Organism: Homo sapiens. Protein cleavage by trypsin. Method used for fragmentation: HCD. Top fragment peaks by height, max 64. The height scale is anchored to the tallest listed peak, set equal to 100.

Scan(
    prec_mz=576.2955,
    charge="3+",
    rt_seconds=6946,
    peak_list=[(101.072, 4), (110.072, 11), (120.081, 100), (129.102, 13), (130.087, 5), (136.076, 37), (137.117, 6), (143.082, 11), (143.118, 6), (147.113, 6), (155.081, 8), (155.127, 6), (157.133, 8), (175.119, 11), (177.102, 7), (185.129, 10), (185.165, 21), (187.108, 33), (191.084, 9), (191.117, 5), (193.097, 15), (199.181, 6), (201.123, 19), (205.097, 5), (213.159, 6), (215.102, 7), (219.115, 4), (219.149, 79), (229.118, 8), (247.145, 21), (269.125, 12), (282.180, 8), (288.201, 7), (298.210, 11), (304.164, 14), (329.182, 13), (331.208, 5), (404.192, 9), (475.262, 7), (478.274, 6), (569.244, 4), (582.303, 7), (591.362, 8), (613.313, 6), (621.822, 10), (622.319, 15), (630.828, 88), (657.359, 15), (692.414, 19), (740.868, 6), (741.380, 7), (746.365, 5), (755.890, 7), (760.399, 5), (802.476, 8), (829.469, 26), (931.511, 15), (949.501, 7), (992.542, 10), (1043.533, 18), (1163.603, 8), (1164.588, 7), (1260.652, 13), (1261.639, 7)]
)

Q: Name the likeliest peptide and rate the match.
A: {"FVGYPGNYHTLFGVR": "99%"}

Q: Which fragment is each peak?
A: y1 at 175.119; y3 at 331.208; y4 at 478.274; y5 at 591.362; y6 at 692.414; y7 at 829.469; y8 at 992.542; y10 at 1163.603; y10 2+ at 582.303; y11 at 1260.652; y11 2+ at 630.828; y13 2+ at 740.868; b2 at 247.145; b3 at 304.164; y11-H2O 2+ at 621.822; y11-NH3 2+ at 622.319; a2 at 219.149; internal PG at 155.081; internal FG-CO at 177.102; internal FG at 205.097; internal PGN at 269.125; internal PGNYH at 569.244; H immonium at 110.072; F immonium at 120.081; Y immonium at 136.076

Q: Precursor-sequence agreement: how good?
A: We calculate m/z 576.2949, so the error is +1.1 ppm.

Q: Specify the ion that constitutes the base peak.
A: m/z 120.081 = F immonium; the immonium ion of phenylalanine.